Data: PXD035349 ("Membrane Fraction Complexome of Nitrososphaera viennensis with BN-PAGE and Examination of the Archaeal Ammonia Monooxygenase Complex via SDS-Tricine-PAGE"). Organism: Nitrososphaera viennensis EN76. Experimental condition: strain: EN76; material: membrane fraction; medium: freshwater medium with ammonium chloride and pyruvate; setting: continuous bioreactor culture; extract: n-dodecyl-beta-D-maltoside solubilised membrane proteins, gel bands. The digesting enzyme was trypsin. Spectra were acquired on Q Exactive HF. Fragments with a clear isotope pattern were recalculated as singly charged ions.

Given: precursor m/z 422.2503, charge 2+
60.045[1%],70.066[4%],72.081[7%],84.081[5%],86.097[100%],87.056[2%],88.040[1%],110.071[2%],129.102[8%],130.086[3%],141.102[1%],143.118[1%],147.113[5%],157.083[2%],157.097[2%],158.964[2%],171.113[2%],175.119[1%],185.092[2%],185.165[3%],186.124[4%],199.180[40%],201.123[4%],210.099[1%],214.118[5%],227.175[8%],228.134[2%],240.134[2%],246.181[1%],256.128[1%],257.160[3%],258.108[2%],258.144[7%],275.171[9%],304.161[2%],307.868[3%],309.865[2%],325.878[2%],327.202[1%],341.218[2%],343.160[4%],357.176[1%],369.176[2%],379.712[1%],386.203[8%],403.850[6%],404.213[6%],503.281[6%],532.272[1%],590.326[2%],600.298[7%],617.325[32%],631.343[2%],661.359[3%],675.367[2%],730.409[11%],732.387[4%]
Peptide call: LLNVEQK
Match probability: 0.99
Modified residues: none
Molecular formula: C37H66N10O12
Monoisotopic mass: 842.4862 Da
Bond coverage: 6 of 6
Protein's organism: Nitrososphaera viennensis
Neutral mass: 842.486 Da
Identified fragments:
L/I immonium	86.097
a(2)	199.180
y(5)	617.325
y(6)	730.409
y(2)	275.171
y(3)-H2O	386.203
b(2)	227.175
y(1)-H2O	129.102
V immonium	72.081
y(2)-NH3	258.144
y(5)-NH3	600.298
y(4)	503.281
y(3)	404.213
K-NH3 immonium	84.081
y(1)	147.113
NV internal	214.118
NVE internal	343.160
NV-CO internal	186.124
y(2)-H2O	257.160
y(1)-NH3	130.086
EQ internal	258.108
N immonium	87.056
b(3)	341.218
LN internal	228.134
VEQ internal	357.176
LNV internal	327.202